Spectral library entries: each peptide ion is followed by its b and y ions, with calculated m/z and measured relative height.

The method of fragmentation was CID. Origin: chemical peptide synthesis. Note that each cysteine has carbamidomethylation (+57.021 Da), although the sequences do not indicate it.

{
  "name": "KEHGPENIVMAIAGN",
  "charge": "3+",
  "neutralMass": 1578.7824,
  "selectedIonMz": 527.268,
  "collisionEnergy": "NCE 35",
  "MZ": [726.3510,724.3718,695.8610,675.3494,661.8297,660.3425,603.8004,576.2810,568.2819,502.7616,453.2274,452.2252,445.2405,396.6854,395.2037,374.2034,261.1194,190.0822],
  "i": [3.0,100.0,86.0,2.0,12.0,72.0,8.0,2.0,4.0,10.0,4.0,1.0,2.0,2.0,1.0,2.0,8.0,6.0],
  "annotation": ["y14++","b14++","b13++","y7","y13++","b12++","b11++","y6","b10++","b9++","b8++","b4","y5","b7++","b3","y4","y3","y2"]
}

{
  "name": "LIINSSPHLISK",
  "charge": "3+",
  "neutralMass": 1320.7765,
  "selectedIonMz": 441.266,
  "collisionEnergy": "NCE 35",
  "MZ": [868.4887,694.4246,604.8535,548.3115,491.7694,434.7480,431.7427,347.2289,340.2595,227.1754],
  "i": [1.0,1.0,6.0,100.0,6.0,2.0,3.0,1.0,1.0,12.0],
  "annotation": ["y8","y6","y11++","y10++","y9++","y8++","b8++","y3","b3","b2"]
}

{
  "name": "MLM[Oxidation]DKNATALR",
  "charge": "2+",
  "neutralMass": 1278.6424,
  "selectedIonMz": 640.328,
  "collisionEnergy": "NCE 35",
  "MZ": [1105.5381,1035.5251,992.4540,888.4897,820.3692,773.4628,749.3320,645.3679,574.8082,553.2726,531.3250,518.2662,507.1942,496.7306,461.2121,460.2878,444.7485,392.1672,387.2350,359.2401,245.1318],
  "i": [16.1,25.8,3.2,45.2,6.5,38.7,9.7,45.2,38.7,16.1,54.8,100.0,22.6,6.5,6.5,22.6,6.5,12.9,12.9,9.7,9.7],
  "annotation": ["b10","y9","b9","y8","b7","y7","b6","y6","y10++","b10++","y5","y9++","b4","b9++","b8++","y4","y8++","b3","y7++","y3","b2"]
}

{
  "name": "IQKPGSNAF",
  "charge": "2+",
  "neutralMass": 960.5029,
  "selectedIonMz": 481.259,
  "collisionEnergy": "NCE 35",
  "MZ": [848.4261,796.4312,725.3940,720.3675,611.3511,592.2725,424.7167,398.7192,370.2449,363.2007,242.1499,237.1234,166.0863],
  "i": [9.0,8.0,3.0,100.0,2.0,51.0,13.0,25.0,5.0,1.0,46.0,3.0,6.0],
  "annotation": ["y8","b8","b7","y7","b6","y6","y8++","b8++","b3","b7++","b2","y2","y1"]
}

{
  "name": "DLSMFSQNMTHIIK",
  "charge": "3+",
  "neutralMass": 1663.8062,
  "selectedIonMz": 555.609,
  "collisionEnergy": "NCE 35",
  "MZ": [718.8549,675.3389,611.3875,609.8186,536.2844,428.7391,316.1503,229.1183],
  "i": [100.0,10.0,1.0,19.0,6.0,2.0,2.0,7.0],
  "annotation": ["y12++","y11++","y5","y10++","y9++","y7++","b3","b2"]
}

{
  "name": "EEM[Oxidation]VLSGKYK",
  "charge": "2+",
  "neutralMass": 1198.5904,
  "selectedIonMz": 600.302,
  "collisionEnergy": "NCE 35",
  "MZ": [1053.4921,941.5125,890.4288,794.4771,705.3124,695.4086,618.2803,582.3246,535.7812,527.2497,505.1963,495.2926,471.2599,438.2711,406.1279,310.1761,259.0925],
  "i": [11.3,17.0,3.8,28.3,3.8,60.4,5.7,100.0,24.5,7.6,9.4,24.5,41.5,1.9,9.4,13.2,3.8],
  "annotation": ["b9","y8","b8","y7","b6","y6","b5","y5","y9++","b9++","b4","y4","y8++","y3","b3","y2","b2"]
}